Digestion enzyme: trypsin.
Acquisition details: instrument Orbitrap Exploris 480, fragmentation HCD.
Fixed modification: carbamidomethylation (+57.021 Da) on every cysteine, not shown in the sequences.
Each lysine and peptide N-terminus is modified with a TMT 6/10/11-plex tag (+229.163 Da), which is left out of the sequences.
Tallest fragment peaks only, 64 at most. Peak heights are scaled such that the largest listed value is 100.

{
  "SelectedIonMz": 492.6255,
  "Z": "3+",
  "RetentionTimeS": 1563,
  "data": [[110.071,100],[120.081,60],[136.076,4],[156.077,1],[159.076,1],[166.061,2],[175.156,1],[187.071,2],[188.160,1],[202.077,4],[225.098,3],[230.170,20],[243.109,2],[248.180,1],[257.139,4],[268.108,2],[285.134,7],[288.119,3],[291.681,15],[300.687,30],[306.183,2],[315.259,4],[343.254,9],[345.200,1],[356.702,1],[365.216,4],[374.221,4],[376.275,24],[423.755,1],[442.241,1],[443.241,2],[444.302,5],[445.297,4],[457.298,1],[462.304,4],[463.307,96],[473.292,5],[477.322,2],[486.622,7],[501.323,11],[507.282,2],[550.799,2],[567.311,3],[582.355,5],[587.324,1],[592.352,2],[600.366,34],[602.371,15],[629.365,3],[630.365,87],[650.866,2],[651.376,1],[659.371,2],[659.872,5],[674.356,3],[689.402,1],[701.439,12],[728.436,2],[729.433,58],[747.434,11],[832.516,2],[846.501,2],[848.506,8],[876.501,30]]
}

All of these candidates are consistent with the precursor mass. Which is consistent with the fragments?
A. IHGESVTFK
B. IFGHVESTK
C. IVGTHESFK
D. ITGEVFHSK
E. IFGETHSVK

Option D, ITGEVFHSK.

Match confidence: 99%
Explained peaks: [(110.071, "imm(H)"), (120.081, "imm(F)"), (159.076, "internal TG"), (187.071, "internal GE"), (225.098, "internal HS"), (230.170, "cleaved tag"), (257.139, "internal FH-CO"), (285.134, "internal FH"), (288.119, "internal TGE"), (291.681, "y3-H2O++"), (300.687, "y3++"), (315.259, "a1"), (343.254, "b1"), (365.216, "y4-H2O++"), (374.221, "y4++"), (376.275, "y1"), (423.755, "y5++"), (444.302, "b2"), (445.297, "y2-H2O"), (463.307, "y2"), (486.622, "p-H2O+++"), (501.323, "b3"), (507.282, "b7++"), (550.799, "b8++"), (567.311, "y8++"), (582.355, "y3-H2O"), (600.366, "y3"), (602.371, "a4"), (630.365, "b4"), (701.439, "a5"), (729.433, "b5"), (747.434, "y4"), (846.501, "y5"), (848.506, "a6"), (876.501, "b6")]